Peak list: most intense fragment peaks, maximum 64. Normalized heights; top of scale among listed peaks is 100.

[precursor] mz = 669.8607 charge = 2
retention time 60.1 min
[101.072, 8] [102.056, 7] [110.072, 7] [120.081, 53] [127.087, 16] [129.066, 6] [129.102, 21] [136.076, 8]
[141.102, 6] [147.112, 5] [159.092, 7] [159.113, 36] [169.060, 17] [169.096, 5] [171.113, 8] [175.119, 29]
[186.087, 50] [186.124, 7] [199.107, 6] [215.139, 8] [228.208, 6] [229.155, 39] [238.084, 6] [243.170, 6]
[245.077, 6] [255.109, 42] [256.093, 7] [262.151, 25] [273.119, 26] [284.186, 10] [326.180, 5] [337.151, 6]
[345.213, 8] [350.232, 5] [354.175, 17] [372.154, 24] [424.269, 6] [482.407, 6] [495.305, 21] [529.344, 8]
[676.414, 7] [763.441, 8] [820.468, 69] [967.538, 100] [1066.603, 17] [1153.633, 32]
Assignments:
- y1 +R, 175.119
- y5, 529.344
- y6 +F, 676.414
- y7 +S, 763.441
- y8 +G, 820.468
- y9 +F, 967.538
- y10 +V, 1066.603
- y11 +S, 1153.633
- b2 +GQ, 186.087
- b3 +S, 273.119
- b2-NH3, 169.060
- b3-H2O, 255.109
- b3-NH3, 256.093
- b4-H2O, 354.175
- Q immonium, 101.072
- F immonium, 120.081
Proposed peptide: GQSVFGSFAALVR (confidence 0.99)
Modifications: none
Chemical formula: C61H95N17O17
Matched intensity: 60%
Bond coverage: 8 of 12
Protein match: Probable membrane transporter protein (MXAN_1108, Q1DDA5)
Measured neutral mass: 1337.707 Da
Stretches of unproven order: G1-Q2, A9-V12

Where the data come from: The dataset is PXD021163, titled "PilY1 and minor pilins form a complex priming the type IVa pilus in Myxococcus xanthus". Sample: Myxococcus xanthus DK 1622. Sample conditions: strain: DK1622 derivative. Protein cleavage by trypsin. These spectra were measured on Q Exactive.